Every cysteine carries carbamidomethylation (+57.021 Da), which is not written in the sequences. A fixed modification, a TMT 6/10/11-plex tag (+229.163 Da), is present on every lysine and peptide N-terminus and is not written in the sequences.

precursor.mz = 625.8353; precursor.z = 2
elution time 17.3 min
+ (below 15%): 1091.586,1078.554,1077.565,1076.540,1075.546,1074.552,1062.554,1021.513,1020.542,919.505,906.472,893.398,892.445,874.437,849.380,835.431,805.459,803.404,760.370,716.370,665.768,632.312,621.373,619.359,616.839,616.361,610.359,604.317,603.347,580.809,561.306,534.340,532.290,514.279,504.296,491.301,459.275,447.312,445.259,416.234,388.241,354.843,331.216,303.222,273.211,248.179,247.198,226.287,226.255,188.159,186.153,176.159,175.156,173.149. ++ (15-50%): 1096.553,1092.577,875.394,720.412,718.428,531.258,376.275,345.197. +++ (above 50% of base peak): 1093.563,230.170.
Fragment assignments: y1 376.275, y2 491.301, y3 619.359, y4 720.412, y5 835.431, y6 906.472, b1 345.197, b2 416.234, b3 531.258, b4 632.312, b5 760.370, b6 875.394, a2 388.241, a4 604.317, p-H2O++ 616.839, cleaved tag 230.170
Best candidate: DADTQDK
Match confidence: 0.99
Also possible: none in contention
Explained intensity: 43%
Bonds covered: 6 of 6
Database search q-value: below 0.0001
Organism: Homo sapiens
Residues whose order the peaks leave open: none

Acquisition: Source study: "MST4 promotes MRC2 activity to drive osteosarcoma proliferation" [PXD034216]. The origin of the sample is Homo sapiens. Proteolysis: trypsin. Setup: Orbitrap Fusion, HCD.